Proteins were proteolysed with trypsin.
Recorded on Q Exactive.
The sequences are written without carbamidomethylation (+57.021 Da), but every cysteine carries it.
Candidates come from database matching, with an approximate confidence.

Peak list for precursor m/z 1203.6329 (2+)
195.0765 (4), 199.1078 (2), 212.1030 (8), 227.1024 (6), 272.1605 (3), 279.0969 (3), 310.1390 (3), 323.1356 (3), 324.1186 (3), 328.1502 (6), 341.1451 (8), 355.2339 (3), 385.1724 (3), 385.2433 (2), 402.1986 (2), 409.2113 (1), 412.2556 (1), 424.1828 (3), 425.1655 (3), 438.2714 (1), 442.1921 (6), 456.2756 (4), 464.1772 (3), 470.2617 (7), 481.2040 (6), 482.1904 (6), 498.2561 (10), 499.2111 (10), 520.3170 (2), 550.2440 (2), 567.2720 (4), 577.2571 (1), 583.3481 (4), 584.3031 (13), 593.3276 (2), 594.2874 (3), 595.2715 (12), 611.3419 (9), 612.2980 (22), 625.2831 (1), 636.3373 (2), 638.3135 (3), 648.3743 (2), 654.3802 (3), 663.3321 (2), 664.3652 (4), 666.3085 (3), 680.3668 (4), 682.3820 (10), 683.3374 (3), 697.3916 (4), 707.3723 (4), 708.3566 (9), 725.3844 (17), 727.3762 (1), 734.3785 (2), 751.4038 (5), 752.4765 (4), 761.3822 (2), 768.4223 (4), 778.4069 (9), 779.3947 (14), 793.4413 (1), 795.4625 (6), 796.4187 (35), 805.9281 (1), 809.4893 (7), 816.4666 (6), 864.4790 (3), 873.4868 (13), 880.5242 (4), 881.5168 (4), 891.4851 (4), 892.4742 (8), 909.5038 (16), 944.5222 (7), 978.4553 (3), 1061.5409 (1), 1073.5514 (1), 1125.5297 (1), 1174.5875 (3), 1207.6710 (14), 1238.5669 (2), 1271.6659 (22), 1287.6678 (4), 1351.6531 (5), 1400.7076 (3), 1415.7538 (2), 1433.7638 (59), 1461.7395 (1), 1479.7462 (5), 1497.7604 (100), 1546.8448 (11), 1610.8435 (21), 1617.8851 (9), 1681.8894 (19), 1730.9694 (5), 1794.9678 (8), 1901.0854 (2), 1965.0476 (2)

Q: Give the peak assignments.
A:
520.3170,y4
648.3743,y5
816.4666,y7
873.4868,y8
944.5222,y9
1271.6659,y12
636.3373,y12++
1400.7076,y13
1497.7604,y14
1610.8435,y15
805.9281,y15++
1681.8894,y16
1794.9678,y17
212.1030,b2
341.1451,b3
442.1921,b4
499.2111,b5
612.2980,b6
725.3844,b7
796.4187,b8
909.5038,b9
809.4893,y8-CH4SO
880.5242,y9-CH4SO
1207.6710,y12-CH4SO
1433.7638,y14-CH4SO
1479.7462,y14-H2O
1546.8448,y15-CH4SO
1617.8851,y16-CH4SO
1730.9694,y17-CH4SO
195.0765,b2-NH3
323.1356,b3-H2O
324.1186,b3-NH3
424.1828,b4-H2O
425.1655,b4-NH3
481.2040,b5-H2O
482.1904,b5-NH3
594.2874,b6-H2O
595.2715,b6-NH3
707.3723,b7-H2O
708.3566,b7-NH3
778.4069,b8-H2O
779.3947,b8-NH3
891.4851,b9-H2O
892.4742,b9-NH3
584.3031,a6
697.3916,a7
768.4223,a8
199.1078,internal PT
227.1024,internal PE
272.1605,internal TGL
310.1390,internal PET-H2O
328.1502,internal PET
355.2339,internal GLLA
385.1724,internal PETG
385.2433,internal TGLL
498.2561,internal PETGL
611.3419,internal PETGLL
625.2831,internal PEPTEA

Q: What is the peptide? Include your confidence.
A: NPETGLLALPEPTEAGPAQM(+15.99)LIK [near certain, 99%]